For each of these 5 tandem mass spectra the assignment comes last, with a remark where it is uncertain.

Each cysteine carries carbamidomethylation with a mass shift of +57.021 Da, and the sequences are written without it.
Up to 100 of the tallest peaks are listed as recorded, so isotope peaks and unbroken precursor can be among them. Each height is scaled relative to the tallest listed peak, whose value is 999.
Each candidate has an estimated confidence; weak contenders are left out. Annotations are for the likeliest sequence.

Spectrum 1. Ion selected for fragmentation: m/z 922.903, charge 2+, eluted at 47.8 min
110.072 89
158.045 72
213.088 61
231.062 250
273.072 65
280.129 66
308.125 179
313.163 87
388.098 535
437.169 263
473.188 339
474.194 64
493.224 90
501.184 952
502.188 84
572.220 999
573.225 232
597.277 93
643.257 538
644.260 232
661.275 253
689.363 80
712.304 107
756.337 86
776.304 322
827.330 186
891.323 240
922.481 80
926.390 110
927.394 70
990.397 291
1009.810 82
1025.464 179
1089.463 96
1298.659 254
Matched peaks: no assignments
Putative peptide: unidentified

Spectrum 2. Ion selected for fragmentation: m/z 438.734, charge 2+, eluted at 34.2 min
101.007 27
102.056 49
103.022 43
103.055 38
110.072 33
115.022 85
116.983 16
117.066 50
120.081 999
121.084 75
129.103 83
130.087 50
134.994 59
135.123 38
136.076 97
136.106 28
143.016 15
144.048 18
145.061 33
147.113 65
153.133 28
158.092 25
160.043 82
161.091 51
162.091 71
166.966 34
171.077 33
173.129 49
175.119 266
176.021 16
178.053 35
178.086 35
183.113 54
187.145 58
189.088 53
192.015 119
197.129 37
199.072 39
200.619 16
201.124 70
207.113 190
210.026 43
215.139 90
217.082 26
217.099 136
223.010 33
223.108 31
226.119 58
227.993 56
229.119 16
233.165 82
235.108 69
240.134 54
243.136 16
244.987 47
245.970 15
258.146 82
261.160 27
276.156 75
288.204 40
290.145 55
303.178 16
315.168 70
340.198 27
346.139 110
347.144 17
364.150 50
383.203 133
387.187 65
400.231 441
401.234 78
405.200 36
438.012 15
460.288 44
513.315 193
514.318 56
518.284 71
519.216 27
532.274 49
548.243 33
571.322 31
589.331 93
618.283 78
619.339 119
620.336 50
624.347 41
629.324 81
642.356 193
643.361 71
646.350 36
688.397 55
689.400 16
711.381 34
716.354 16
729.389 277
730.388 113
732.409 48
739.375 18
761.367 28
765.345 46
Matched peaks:
| m/z | ion |
|---|---|
| 175.12 | y1 +R |
| 303.18 | y2 +Q |
| 400.23 | y3 +P |
| 513.32 | y4 +I |
| 642.36 | y5 +E |
| 729.39 | y6 +S |
| 235.11 | b2 +FS |
| 364.15 | b3 +E |
| 158.09 | y1-17 |
| 383.20 | y3-17 |
| 624.35 | y5-18 |
| 711.38 | y6-18 |
| 217.10 | b2-18 |
| 346.14 | b3-18 |
| 207.11 | a2 |
| 189.09 | internal SE-28 |
| 199.07 | internal SE-18 |
| 215.14 | internal EI-28 |
| 217.08 | internal SE |
| 226.12 | internal PQ |
| 243.14 | internal EI |
| 102.06 | imm E |
| 120.08 | imm F |
| 121.08 | imm F+i |
| 347.14 | b3-18+i |
| 401.23 | y3+i |
| 514.32 | y4+i |
| 643.36 | y5+i |
| 730.39 | y6+i |
Putative peptide: FSEIPQR - 0.95

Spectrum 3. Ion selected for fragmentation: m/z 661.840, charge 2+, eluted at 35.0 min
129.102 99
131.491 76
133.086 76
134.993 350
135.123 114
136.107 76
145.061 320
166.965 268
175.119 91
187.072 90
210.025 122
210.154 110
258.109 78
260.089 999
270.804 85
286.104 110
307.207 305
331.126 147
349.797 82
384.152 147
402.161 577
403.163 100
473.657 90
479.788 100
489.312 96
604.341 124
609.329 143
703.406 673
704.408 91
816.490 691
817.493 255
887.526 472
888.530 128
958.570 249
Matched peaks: no assignments
Putative peptide: no reliable match

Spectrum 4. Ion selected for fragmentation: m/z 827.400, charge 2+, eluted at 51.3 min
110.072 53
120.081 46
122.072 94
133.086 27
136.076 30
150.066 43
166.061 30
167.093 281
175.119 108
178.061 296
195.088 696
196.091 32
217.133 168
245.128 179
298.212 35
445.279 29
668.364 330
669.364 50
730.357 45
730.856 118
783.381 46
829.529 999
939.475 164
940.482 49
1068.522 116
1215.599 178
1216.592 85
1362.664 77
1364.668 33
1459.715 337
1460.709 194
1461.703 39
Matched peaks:
| m/z | ion |
|---|---|
| 175.12 | y1 +R |
| 668.36 | y5 |
| 783.38 | y6 +D |
| 939.48 | y8 +GV |
| 1068.52 | y9 +E |
| 1215.60 | y10 +F |
| 1362.66 | y11 +F |
| 1459.72 | y12 +P |
| 730.36 | y12(2+) |
| 195.09 | b2 +GH |
| 167.09 | a2 |
| 217.13 | internal PF-28 |
| 245.13 | internal PF |
| 110.07 | imm H |
| 120.08 | imm F |
| 196.09 | b2+i |
| 669.36 | y5+i |
| 940.48 | y8+i |
| 1216.59 | y10+i |
| 1460.71 | y12+i |
| 1461.70 | y12+2i |
Putative peptide: GHPFFEGVDWGHIR - 0.99

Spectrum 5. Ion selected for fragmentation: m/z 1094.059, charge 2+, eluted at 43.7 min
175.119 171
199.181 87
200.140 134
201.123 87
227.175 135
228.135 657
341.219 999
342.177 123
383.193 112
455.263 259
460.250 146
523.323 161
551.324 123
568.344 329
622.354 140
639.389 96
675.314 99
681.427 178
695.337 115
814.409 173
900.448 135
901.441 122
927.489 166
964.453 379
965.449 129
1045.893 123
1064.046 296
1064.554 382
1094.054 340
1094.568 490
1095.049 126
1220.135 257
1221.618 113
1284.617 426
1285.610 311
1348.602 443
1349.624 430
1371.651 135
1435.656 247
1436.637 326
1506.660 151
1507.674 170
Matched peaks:
| m/z | ion |
|---|---|
| 175.12 | y1 +R |
| 964.45 | y8 |
| 1348.60 | y12 |
| 1435.66 | y13 +S |
| 1506.66 | y14 +A |
| 227.18 | b2 +II |
| 341.22 | b3 +N |
| 568.34 | b5 +LN |
| 681.43 | b6 +L |
| 900.45 | y8-64 |
| 1284.62 | y12-64 |
| 1371.65 | y13-64 |
| 551.32 | b5-17 |
| 199.18 | a2 |
| 1094.05 | p(2+) |
| 342.18 | internal NLN |
| 455.26 | internal INLN |
| 965.45 | y8+i |
| 1285.61 | y12-64+i |
| 1507.67 | y14+i |
Putative peptide: IINLNLASPASEPENSSM[+15.9949]KR - 0.90

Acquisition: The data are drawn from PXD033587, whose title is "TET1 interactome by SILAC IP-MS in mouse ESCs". This one is from Mus musculus. The study asks whether TET1 has catalytic activity-independent functions at bivalent genes in mouse embryonic stem cells by mapping its protein interactome. FLAG-tagged TET1 immunoprecipitates were compared with empty-vector immunoprecipitates by SILAC, in two label-swapped biological replicates. Sample conditions: material: embryonic stem cells; silac mix: Tet1 FLAG IP (light) vs empty vector IP (heavy). The proteins had been digested by trypsin. Mass spectrometer LTQ Orbitrap Velos, fragmentation HCD.